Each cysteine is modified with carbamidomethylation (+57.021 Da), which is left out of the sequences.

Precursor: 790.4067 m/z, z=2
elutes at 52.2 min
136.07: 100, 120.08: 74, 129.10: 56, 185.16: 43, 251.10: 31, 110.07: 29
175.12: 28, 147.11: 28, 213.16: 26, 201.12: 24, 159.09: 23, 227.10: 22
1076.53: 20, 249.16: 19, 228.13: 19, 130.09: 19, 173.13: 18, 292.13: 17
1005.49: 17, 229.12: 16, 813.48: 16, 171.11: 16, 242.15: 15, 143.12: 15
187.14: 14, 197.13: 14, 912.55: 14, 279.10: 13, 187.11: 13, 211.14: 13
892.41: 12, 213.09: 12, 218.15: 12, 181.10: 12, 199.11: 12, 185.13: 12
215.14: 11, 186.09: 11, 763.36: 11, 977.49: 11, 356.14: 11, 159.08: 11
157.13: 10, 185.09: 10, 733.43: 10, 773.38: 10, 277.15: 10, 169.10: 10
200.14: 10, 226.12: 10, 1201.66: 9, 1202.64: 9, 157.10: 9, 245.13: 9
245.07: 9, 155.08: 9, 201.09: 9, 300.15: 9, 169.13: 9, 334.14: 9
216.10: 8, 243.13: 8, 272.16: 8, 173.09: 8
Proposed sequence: VIYQAIEDVEAAMK [high]
Mods: none
Formula: C70H114N16O23S
Calculated monoisotopic mass: 1578.7963 Da
Intensity explained: 31%
Annotated peaks:
136.07	Y immonium
129.10	y1-H2O
185.16	a2
147.11	y1
213.16	b2
1076.53	y10
130.09	y1-NH3
1005.49	y9
892.41	y8
763.36	y7
300.15	internal VEA

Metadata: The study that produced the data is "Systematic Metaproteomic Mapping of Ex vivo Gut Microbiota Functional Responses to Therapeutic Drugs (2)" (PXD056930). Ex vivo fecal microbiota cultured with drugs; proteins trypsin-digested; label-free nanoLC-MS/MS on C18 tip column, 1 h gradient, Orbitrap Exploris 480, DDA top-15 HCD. Peptides were generated by digestion with trypsin. Tandem mass spectra were obtained on Orbitrap Exploris 480 by means of HCD fragmentation.